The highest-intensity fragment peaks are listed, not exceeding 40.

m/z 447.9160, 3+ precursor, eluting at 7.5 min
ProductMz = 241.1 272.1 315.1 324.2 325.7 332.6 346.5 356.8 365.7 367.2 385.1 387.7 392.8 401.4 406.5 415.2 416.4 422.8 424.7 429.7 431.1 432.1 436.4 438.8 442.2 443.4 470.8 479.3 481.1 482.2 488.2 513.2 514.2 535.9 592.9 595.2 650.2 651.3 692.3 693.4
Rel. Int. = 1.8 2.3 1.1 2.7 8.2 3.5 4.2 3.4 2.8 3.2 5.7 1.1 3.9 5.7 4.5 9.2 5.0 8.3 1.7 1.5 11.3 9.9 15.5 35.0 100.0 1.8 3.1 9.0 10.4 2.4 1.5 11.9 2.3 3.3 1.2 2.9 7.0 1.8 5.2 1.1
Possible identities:
- [TMT6plex]-HNPNHQLPR [firm, 99%]
Calculated monoisotopic mass: 1340.7265 Da | Bond coverage: 5 of 8 | Order taken from the database: H1-N2, P3-N4, P8-R9
Peak labels:
y2	272.1
y3	385.1
y4	513.2
y5	650.2
y5++	325.7
y7++	431.1
b2	481.1
b4	692.3
b4++	346.5
b5++	415.2
b6++	479.3
b7++	535.9
precursor-H2O+++	442.2
b2 13C	482.2
y4 13C	514.2
y5 13C	651.3
b4 13C	693.4

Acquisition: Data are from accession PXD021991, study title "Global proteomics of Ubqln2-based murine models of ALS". The study covers Homo sapiens and Mus musculus. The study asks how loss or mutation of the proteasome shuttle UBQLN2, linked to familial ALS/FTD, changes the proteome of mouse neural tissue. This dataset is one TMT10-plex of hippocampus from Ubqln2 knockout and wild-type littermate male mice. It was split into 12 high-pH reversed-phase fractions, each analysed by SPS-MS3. Experimental condition: material: hippocampus; tmt channels: Ubqln2 knockout and wild type littermates mixed; method: TMT10-plex SPS-MS3, Orbitrap Fusion; fraction: 10. Digest: trypsin. The technique used to fragment the peptides was CID. The fragment scans are low resolution (about ±0.5 m/z).